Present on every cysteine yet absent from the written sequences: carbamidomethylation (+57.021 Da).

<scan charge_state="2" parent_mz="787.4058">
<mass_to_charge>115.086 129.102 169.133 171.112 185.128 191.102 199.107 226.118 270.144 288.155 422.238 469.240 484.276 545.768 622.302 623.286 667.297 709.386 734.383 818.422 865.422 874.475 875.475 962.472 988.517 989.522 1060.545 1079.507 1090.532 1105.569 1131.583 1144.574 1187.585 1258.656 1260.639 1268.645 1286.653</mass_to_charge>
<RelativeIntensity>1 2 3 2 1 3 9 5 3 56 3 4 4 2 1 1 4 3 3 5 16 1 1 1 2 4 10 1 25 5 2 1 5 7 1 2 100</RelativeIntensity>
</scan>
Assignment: GGKPEPPAMPQPVPTA
Chance of being right: 99%
PTMs: none; Bond coverage: 8 of 15; Protein: Small ribosomal subunit protein uS3 (Rps3, P62908); Residues: 228-243; Species: Mus musculus
Fragment assignments: 1286.65 b13; 288.16 y3; 1090.53 b11; 865.42 b9; 199.11 internal-PT; 1258.66 a13; 1105.57 y11; 226.12 b3-NH3; 1187.59 b12; 484.28 y5; 469.24 b5; 709.39 y7; 734.38 b8; 191.10 y2; 270.14 y3-H2O; 422.24 internal-PQPV; 171.11 internal-PT-CO; 545.77 b11++; 1268.65 b13-H2O; 622.30 internal-PPAMPQ; 962.47 b10; 623.29 internal-PEPPAM

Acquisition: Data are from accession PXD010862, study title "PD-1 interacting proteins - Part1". Sample source (organism): Mus musculus. Sample conditions: material: CD4+ effector T cells; extract: Strep-Tactin affinity purification of PD-1 complexes. Protein cleavage by trypsin. For these measurements the instrument was Orbitrap Fusion Lumos. The software merged each recognised isotope cluster into one peak at charge 1.